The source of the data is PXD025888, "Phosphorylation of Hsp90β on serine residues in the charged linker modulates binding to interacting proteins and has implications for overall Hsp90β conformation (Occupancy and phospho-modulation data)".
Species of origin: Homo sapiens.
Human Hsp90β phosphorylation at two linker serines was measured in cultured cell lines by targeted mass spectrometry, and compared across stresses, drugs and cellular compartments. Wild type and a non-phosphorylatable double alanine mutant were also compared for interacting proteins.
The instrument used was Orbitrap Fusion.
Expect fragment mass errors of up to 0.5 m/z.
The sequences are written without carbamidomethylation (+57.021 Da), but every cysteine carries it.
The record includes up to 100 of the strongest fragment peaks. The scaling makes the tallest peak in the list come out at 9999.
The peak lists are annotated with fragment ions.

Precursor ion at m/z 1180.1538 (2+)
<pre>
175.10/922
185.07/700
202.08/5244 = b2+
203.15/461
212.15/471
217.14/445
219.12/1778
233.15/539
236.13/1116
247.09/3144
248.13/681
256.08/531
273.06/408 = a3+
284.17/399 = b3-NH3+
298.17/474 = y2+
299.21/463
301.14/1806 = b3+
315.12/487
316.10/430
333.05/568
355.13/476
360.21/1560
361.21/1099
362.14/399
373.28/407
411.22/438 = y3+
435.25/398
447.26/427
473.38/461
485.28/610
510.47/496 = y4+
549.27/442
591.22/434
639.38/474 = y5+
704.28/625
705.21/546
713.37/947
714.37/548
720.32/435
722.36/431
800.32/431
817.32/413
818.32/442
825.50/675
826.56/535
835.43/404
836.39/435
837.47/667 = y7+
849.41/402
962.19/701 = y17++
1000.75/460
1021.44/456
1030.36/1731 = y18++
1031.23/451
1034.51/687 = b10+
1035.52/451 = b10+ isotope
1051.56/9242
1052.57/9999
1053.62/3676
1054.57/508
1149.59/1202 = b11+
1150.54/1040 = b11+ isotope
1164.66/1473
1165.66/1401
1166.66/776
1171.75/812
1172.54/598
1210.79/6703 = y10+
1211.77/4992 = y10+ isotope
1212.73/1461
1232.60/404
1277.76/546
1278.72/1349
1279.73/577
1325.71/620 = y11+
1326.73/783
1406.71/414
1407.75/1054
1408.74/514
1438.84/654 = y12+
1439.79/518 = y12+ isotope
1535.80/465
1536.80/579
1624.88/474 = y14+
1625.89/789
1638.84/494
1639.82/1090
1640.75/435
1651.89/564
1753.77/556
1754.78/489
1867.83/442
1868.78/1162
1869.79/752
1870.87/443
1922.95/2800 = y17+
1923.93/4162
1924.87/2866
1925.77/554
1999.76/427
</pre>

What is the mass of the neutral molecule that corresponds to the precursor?
A neutral mass of 2358.293 Da follows from (m/z − 1.00728) × 2.

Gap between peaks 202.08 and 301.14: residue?
Gap 99.06: valine (V), residue mass 99.07.

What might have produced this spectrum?
SNVK[Label:13C(6)15N(2)]PNSGELDPLYVVEVLLR[Label:13C(6)15N(4)] [99%]